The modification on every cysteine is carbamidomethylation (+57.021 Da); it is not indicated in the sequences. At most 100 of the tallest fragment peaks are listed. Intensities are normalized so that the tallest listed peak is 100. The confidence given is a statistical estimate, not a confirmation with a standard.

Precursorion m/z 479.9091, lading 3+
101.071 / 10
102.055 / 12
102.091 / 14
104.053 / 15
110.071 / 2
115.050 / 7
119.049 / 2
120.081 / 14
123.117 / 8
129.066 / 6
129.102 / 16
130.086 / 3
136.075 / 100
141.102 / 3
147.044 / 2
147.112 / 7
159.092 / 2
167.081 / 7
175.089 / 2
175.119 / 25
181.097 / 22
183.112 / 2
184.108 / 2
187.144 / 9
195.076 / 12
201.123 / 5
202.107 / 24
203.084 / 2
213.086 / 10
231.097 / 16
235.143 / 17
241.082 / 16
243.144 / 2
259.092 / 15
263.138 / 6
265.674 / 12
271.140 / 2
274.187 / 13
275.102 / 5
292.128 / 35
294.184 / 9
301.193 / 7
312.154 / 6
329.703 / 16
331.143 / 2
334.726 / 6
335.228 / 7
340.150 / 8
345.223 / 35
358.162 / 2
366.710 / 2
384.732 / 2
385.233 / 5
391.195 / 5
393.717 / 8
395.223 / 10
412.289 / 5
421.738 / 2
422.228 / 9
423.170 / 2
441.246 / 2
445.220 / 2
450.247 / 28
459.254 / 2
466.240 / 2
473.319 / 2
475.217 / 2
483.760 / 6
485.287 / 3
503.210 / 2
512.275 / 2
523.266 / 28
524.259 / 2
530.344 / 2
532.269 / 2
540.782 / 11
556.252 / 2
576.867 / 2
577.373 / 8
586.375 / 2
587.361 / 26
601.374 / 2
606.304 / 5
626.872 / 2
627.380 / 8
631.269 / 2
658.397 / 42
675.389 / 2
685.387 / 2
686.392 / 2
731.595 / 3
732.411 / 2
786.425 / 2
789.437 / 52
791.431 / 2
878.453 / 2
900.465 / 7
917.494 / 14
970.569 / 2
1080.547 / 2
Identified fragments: 175.119 y1; 274.187 y2; 345.223 y3; 587.361 y4; 294.184 y4++; 658.397 y5; 329.703 y5++; 789.437 y6; 395.223 y6++; 917.494 y7; 459.254 y7++; 540.782 y8++; 259.092 b2; 358.162 b3; 900.465 y7-NH3; 532.269 y8-NH3++; 241.082 b2-H2O; 340.150 b3-H2O; 503.210 b4-H2O; 631.269 b5-H2O; 102.055 a1; 231.097 a2; 175.089 int. MA-CO; 203.084 int. MA; 235.143 int. VY-CO; 263.138 int. VY; 292.128 int. YQ; 331.143 int. QMA; 391.195 int. VYQ; 423.170 int. YQM; 445.220 int. MAK(gg); 101.071 immonium Q; 104.053 immonium M; 136.075 immonium Y
Matches:
* EEVYQMAK(gg)AVR - 0.99
Chemical formula: C61H100N18O20S | Mass error: -1.9 ppm | Intensity explained: 58% | Source protein: Short-chain dehydrogenase/reductase 3 (Dhrs3, O88876) | Taxon: Mus musculus | Stretches of unproven order: none

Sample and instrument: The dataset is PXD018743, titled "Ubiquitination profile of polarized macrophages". Taxon: Mus musculus. Urea lysis, DTT reduction, iodoacetamide alkylation, trypsin digestion, C18 desalting, K-ε-GG antibody enrichment (PTMScan); nanoLC on 30 cm C18 column, Q Exactive Plus data-dependent top 10, positive mode. Proteolysis was carried out with trypsin. For these spectra the fragmentation method was HCD.